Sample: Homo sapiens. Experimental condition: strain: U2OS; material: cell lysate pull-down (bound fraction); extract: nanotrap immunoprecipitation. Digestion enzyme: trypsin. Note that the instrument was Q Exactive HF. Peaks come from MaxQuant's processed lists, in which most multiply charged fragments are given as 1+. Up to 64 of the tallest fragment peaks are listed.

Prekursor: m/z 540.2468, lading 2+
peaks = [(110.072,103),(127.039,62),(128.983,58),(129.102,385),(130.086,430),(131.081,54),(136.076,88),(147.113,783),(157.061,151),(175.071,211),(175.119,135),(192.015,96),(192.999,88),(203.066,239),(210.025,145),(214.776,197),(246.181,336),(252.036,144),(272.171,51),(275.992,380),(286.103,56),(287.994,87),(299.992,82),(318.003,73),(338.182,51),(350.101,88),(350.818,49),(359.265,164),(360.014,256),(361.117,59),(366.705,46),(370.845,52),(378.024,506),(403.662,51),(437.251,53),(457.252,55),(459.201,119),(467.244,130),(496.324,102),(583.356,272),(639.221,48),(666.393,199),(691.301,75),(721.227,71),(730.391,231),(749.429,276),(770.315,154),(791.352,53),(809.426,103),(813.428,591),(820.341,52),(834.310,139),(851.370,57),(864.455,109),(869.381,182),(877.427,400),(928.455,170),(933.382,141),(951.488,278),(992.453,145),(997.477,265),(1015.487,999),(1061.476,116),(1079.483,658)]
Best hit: SDM[+15.9949]M[+15.9949]SHLVK
Estimated probability: 0.99
Alternatives: none
Modifications: oxidation on M3 and oxidation on M4 | Monoisotopic mass: 1078.4787 Da | Mass error: +0.3 ppm | Share of listed intensity explained: 53% | Cleavages seen: 8 of 8 | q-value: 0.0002 | Observed mass: 1078.479 Da | Residues the ladder does not order: none
Fragment annotation: 110.07 is imm. H; 129.10 is y1-H2O; 130.09 is y1-NH3; 147.11 is y1; 175.07 is a2; 203.07 is b2; 246.18 is y2; 286.10 is b3-CH4SO; 338.18 is int. SHL; 350.10 is b3; 359.27 is y3; 361.12 is b6²⁺; 437.25 is int. SHLV; 496.32 is y4; 583.36 is y5; 666.39 is y6-CH4SO; 721.23 is b6; 730.39 is y6; 770.32 is b7-CH4SO; 813.43 is y7-CH4SO; 834.31 is b7; 869.38 is b8-CH4SO; 877.43 is y7; 928.46 is y8-CH4SO; 933.38 is b8; 992.45 is y8; 1079.48 is p